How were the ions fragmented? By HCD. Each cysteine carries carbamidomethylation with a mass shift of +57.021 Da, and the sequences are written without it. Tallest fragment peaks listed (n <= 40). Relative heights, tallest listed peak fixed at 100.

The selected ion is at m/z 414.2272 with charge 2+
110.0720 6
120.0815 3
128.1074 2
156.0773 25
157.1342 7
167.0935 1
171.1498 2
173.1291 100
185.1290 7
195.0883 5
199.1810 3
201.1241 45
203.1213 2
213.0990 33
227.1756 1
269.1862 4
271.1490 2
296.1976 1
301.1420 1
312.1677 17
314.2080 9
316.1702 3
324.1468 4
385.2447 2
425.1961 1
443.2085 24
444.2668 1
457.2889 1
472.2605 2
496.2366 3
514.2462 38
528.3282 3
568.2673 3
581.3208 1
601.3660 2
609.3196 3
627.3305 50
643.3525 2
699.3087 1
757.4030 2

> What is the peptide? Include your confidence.
- SLLAMVGH, probability 99%

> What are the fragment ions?
173.1291 = a2, 627.3305 = y6, 201.1241 = b2, 514.2462 = y5, 213.0990 = y2, 156.0773 = y1, 443.2085 = y4, 312.1677 = y3, 314.2080 = b3, 157.1342 = internal-LA-CO, 185.1290 = internal-LA, 110.0720 = Imm-H, 195.0883 = y2-H2O, 199.1810 = internal-LL-CO, 316.1702 = internal-LAM, 385.2447 = b4, 296.1976 = b3-H2O, 227.1756 = internal-LL, 425.1961 = y4-H2O

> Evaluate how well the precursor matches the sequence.
Compared with the calculated m/z (414.2258), the error amounts to +3.3 ppm.